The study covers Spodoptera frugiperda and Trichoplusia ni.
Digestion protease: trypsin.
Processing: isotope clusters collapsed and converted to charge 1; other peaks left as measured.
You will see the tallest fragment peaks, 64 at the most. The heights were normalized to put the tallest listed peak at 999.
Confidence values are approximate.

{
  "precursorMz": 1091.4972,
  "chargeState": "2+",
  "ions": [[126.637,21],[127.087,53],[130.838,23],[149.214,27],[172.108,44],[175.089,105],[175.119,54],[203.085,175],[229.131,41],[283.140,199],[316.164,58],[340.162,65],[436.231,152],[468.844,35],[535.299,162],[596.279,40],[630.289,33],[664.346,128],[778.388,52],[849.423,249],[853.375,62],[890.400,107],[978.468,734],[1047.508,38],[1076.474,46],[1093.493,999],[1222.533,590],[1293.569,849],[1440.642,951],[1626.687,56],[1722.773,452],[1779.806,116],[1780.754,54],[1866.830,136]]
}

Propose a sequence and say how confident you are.
AMLSGPGQFAEN[Deamidated]EANEVNFR
Est. probability: 0.99
Alternative assignments: none found

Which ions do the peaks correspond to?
[(175.089, "a2"), (175.119, "y1"), (203.085, "b2"), (283.140, "int PGQ"), (340.162, "int GPGQ"), (436.231, "y3"), (535.299, "y4"), (630.289, "int PGQFAE"), (664.346, "y5"), (778.388, "y6"), (849.423, "y7"), (853.375, "y15-NH3²⁺"), (890.400, "y16²⁺"), (978.468, "y8"), (1076.474, "y9-NH3"), (1093.493, "y9"), (1222.533, "y10"), (1293.569, "y11"), (1440.642, "y12"), (1722.773, "y15"), (1779.806, "y16"), (1866.830, "y17")]

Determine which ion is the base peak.
The annotation at m/z 1093.493 is y9, which stands for the last 9 residues (NEANEVNFR), charge 1+.

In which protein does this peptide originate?
Elongin-C (LOC118277301, A0A9R0DG24, Spodoptera frugiperda), residues 88 to 107; the same sequence is also encoded elsewhere (other genes: 2).

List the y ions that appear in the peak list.
y1, y3, y4, y5, y6, y7, y8, y9, y10, y11, y12, y15, y16 and y17.